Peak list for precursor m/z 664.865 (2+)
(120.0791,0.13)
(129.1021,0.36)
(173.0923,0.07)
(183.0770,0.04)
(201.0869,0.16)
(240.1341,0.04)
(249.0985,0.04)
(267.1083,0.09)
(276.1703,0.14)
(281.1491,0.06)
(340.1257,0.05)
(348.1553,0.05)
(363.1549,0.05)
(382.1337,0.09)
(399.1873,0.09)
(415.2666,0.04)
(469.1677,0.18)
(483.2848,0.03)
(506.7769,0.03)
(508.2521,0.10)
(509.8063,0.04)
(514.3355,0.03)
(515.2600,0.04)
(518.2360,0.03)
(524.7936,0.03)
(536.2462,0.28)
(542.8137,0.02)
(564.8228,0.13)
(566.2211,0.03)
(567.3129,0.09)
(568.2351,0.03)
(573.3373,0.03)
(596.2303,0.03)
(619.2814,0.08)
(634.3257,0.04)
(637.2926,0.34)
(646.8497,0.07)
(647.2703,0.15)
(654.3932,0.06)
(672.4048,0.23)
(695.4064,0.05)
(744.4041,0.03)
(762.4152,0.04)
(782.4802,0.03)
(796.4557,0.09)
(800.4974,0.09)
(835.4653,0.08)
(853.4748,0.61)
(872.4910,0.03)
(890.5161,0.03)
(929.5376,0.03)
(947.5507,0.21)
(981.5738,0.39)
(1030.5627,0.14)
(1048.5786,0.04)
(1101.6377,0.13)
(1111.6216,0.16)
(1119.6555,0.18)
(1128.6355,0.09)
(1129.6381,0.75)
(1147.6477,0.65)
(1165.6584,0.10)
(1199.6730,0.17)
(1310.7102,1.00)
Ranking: {"EAFKGTKKGTVY": "almost certain"}
Elemental formula: C61H97N15O18; Backbone bonds with an ion: 10 of 11; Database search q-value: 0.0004; Source protein: WW domain-binding protein 2 (WBP2, Q969T9); Organism: Homo sapiens; Observed mass: 1327.715 Da
Fragment assignments:
120.0791: Imm-F
173.0923: a2
183.0770: b2-18
201.0869: b2
276.1703: internal FK
281.1491: y2
348.1553: b3
415.2666: internal KGTK
515.2600: b5-18
524.7936: b10^2
564.8228: y10^2
567.3129: y5
634.3257: b6
695.4064: y6
744.4041: b7-18
762.4152: b7
796.4557: y7
835.4653: y8-18
853.4748: y8
872.4910: b8-18
890.5161: b8
981.5738: y9
1030.5627: b10-18
1048.5786: b10
1111.6216: y10-17
1119.6555: a11
1128.6355: y10
1129.6381: b11-18
1147.6477: b11
1199.6730: y11

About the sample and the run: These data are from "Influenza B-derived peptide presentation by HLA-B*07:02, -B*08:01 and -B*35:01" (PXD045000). The sample was taken from Homo sapiens. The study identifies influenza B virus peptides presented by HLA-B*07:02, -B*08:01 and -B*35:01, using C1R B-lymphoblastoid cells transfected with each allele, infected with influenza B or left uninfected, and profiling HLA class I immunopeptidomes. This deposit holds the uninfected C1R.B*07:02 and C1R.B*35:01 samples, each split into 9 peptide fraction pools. Conditions of this sample: strain: C1R.B*35:01; material: B-lymphoblastoid cells; genotype: transfected with HLA-B*35:01; treatment: uninfected; extract: HLA class I peptides immunopurified with W6/32 antibody; fraction: pool 9. The spectra come from peptides that were not subjected to protease digestion. Mass spectrometer used: Q Exactive.